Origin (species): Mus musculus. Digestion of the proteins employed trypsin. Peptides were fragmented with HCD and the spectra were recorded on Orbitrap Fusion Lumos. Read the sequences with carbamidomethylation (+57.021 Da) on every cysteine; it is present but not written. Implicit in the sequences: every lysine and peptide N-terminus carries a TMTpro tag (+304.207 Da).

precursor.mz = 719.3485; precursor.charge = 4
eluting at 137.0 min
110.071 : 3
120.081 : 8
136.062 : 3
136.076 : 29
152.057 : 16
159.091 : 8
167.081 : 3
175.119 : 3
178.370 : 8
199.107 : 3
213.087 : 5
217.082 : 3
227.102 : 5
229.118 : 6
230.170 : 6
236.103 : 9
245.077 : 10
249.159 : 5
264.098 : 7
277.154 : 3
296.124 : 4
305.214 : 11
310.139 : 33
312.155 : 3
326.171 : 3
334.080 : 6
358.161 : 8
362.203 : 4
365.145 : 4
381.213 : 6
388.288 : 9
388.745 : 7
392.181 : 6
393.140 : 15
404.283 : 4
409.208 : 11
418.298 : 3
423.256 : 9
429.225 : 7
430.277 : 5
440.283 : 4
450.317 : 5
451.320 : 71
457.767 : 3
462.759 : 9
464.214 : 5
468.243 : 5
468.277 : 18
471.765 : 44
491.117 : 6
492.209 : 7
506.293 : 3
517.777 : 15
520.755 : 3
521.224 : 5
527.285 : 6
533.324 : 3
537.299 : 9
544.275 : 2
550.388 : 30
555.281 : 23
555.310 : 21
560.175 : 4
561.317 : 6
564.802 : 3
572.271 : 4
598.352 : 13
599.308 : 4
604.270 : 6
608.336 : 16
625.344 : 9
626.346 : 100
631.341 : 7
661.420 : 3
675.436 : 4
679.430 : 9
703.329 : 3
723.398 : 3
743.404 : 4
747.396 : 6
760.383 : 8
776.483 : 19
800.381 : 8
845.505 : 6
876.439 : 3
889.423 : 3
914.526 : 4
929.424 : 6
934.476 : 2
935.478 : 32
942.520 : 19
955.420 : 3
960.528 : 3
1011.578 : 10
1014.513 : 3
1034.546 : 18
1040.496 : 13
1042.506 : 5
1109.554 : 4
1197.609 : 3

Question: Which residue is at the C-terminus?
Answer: Lysine, i.e. K.

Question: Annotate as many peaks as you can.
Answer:
451.32: y1 +K
550.39: y2 +V
679.43: y3 +E
776.48: y4 +P
388.75: y4++
604.27: y7++ +PS[Phospho]S[Phospho]
468.28: b1 +Y
555.31: b2 +S
626.35: b3 +A
723.40: b4 +P
935.48: b6 +PD
1034.55: b7 +V
1197.61: b8 +Y
661.42: y3-H2O
845.51: y5-H3PO4
423.26: y5-H3PO4++
1109.55: y7-H3PO4
555.28: y7-H3PO4++
537.30: b2-H2O
608.34: b3-H2O
440.28: a1
598.35: a3
199.11: internal PE-CO
213.09: internal PD
217.08: internal DE-CO
227.10: internal PE
229.12: internal LD
245.08: internal DE
249.16: internal YL-CO
277.15: internal YL
310.14: internal PPD
312.16: internal PDV
326.17: internal PEV
358.16: internal LDE
392.18: internal YLD
409.21: internal PPDV
521.22: internal YLDE
572.27: internal PPDVY
703.33: internal PDVYLD
136.08: immonium Y
305.21: whole tag

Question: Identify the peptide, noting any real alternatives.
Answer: YSAPPDVYLDEIPS[Phospho]S[Phospho]PEVK (high, 99%)